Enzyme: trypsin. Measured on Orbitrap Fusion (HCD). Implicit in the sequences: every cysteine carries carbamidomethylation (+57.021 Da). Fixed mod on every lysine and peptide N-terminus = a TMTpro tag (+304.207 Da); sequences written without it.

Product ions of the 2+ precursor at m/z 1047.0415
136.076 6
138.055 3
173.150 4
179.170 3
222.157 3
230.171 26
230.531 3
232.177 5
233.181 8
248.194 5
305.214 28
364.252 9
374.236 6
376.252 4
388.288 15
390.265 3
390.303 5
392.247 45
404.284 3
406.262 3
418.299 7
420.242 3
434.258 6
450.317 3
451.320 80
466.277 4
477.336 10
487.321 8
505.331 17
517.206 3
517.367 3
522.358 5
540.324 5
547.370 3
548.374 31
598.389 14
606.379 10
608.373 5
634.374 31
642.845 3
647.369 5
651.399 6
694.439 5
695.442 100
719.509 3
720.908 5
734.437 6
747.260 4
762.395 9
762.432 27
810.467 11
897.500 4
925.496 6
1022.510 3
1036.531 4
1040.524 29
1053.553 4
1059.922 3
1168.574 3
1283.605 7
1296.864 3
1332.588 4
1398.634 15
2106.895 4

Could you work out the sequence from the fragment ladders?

The precursor sits at m/z 1047.0415 with charge 2+, so the neutral mass is 2092.068 Da.

We read the y series from the C-terminus, starting from water plus a proton (19.018):
y1 451.320: +432.302 = K(+304.21)
y2 598.389: +147.069 = F
y3 695.442: +97.053 = P
y4 810.467: +115.025 = D
y6 1053.553: +243.086 = a gap that may be D + Q, or E + N, or G + W (this step gives no order)
Gap from the last y ion to MH+: 1039.52 = a gap, not read here

In the b series, reading runs from the N-terminus and begins at a proton (1.007):
b1 392.247: +391.240 = S with the terminal +304.21
b2 505.331: +113.084 = L/I
b3 634.374: +129.043 = E
b4 762.432: +128.058 = Q
b5 925.496: +163.064 = Y
b6 1040.524: +115.028 = D
b7 1168.574: +128.050 = Q
b8 1283.605: +115.031 = D
b9 1398.634: +115.029 = D
Last b ion to whole peptide (MH+, less water): 676.43 = a gap, not read here

We match the spectrum to SLEQYDQDDPFK, calculated mass 2092.061 Da. These steps cannot tell L from I.

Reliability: 99%
Annotated peaks:
451.320: y1
598.389: y2
695.442: y3
810.467: y4
1053.553: y6
392.247: b1
505.331: b2
634.374: b3
762.432: b4
925.496: b5
1040.524: b6
1168.574: b7
1283.605: b8
1398.634: b9
1036.531: y6-NH3
487.321: b2-H2O
1022.510: b6-H2O
364.252: a1
477.336: a2
606.379: a3
734.437: a4
897.500: a5
136.076: imm(Y)
305.214: tag ion